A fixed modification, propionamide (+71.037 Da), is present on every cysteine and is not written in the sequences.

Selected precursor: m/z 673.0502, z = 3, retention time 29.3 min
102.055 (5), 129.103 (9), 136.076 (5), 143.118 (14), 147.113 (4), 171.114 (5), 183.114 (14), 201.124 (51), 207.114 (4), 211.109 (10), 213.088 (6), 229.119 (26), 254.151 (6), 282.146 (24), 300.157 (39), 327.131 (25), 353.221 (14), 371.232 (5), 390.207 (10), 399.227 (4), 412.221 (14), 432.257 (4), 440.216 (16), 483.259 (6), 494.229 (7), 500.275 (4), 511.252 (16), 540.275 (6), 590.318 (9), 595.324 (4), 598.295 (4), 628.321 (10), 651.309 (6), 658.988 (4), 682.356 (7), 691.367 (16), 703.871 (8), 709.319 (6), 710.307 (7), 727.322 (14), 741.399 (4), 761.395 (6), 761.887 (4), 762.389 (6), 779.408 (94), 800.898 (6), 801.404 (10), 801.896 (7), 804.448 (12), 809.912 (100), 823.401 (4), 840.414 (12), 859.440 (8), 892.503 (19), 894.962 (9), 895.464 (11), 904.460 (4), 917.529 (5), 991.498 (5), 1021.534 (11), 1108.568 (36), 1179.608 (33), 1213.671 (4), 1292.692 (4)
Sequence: GLRPVFGTNGTLITGSVAEK
Confidence: 90%
Modifications: none
Elemental formula: C89H149N25O28
Calculated mass: 2016.1004 Da
Precursor error: +14.1 ppm
Cleavages seen: 8 of 19
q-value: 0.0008
Precursor neutral mass: 2016.129 Da
Residues the ladder does not order: G1-L2, R3-T8, N9-G10, G15-E19
Fragment assignments: 102.055 is E immonium, 129.103 is y1-H2O, 143.118 is a2, 147.113 is y1, 171.114 is b2, 500.275 is b10++, 590.318 is y6, 595.324 is y12++, 691.367 is y7, 804.448 is y8, 917.529 is y9, 1213.671 is b12
Probably mixed in: EVAVPDNLASEIPSYREK, 3+, precursor 673.02. Ions: 229.119 is b2, 300.157 is b3, 399.227 is b4, 432.257 is y3, 682.356 is y5, 779.408 is y6, 1021.534 is y8, 1108.568 is y9, 1179.608 is y10, 1292.692 is y11

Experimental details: Organism(s): Desulfofundulus sp. TPOSR. Recorded for this sample: strain: TPOSR (DSM 110707); genome: GCF_011393055.1; material: cells; treatment: lactate (20 mM) as electron donor; time: mid-exponential phase. enzyme=trypsin. The spectra come from Orbitrap Exploris 480, and fragmentation was by HCD.